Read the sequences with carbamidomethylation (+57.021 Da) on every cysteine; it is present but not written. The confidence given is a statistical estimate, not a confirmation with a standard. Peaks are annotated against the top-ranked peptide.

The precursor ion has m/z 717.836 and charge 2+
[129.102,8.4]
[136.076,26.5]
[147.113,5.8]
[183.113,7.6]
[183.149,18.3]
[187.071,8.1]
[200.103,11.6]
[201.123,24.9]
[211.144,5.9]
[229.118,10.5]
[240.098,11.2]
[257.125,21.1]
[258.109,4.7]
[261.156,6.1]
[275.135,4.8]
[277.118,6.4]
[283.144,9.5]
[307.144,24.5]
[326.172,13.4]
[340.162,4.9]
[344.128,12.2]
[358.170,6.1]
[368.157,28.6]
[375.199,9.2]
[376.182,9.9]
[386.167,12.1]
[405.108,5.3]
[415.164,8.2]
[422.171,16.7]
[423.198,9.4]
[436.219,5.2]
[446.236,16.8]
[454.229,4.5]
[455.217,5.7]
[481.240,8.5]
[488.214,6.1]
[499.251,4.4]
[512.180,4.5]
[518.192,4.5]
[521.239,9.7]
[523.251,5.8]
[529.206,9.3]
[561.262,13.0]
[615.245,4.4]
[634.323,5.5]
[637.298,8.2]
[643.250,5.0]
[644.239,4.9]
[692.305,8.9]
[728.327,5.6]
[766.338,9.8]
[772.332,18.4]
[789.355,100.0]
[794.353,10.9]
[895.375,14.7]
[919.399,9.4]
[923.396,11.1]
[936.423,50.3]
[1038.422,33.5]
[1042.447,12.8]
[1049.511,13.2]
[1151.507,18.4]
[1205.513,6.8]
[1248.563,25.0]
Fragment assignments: y1 147.11; y2 261.16; y3 375.20; y4 446.24; y5 561.26; y6 692.31; y7 789.36; y8 936.42; y9 1049.51; b2 187.07; b3 258.11; b4 386.17; b5 499.25; y1-H2O 129.10; y3-NH3 358.17; y7-NH3 772.33; y8-NH3 919.40; b3-H2O 240.10; b4-H2O 368.16; b5-H2O 481.24; AQ internal 200.10; GAQ internal 257.13; PMD internal 344.13; PMDA internal 415.16; PMDAN internal 529.21; PMDANN internal 643.25
ID: EGAQLFPMDANNK [0.99]
Modified residues: none
Elemental formula: C61H95N17O21S
Matched intensity: 50%
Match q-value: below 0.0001
Protein match: NADP-dependent oxidoreductase domain-containing protein (g.15371, A0A1B6GJ45)
Protein positions: 186-198

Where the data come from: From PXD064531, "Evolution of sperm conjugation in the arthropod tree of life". Protein cleavage by trypsin. The experiment used Orbitrap Fusion Lumos as its mass spectrometer.